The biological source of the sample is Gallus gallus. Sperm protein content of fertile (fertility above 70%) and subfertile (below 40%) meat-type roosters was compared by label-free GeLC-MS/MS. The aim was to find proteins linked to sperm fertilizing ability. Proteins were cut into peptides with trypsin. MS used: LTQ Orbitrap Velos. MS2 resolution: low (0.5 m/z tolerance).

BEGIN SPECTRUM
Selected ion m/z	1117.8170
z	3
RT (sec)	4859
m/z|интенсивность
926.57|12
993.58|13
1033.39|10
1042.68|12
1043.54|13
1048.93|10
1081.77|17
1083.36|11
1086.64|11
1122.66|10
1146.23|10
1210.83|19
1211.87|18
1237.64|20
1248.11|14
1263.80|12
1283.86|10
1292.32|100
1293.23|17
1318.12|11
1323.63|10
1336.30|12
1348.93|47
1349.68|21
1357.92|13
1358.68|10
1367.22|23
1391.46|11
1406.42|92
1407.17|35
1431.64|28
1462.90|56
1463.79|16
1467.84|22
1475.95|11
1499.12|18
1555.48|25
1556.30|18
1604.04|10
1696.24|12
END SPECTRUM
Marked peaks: {"y16^2": 926.57, "y9": 993.58, "b9-H2O": 1043.54, "b17-H2O^2": 1048.93, "y18^2": 1081.77, "y10": 1122.66, "y19^2": 1146.23, "y20^2": 1210.83, "y11": 1237.64, "y21^2": 1292.32, "b21^2": 1318.12, "y22^2": 1348.93, "y23^2": 1406.42, "y24^2": 1462.90, "b24^2": 1475.95, "y26^2": 1555.48}
Possible identities:
* QNNAIDIYEEYFREEEADEFEDEAPSAK (99%)
Modifications: none; Molecular formula: C145H207N35O57; Calculated monoisotopic mass: 3350.4375 Da; Precursor mass error: -2.5 ppm; Explained intensity: 55%; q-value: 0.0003; Protein's organism: Gallus gallus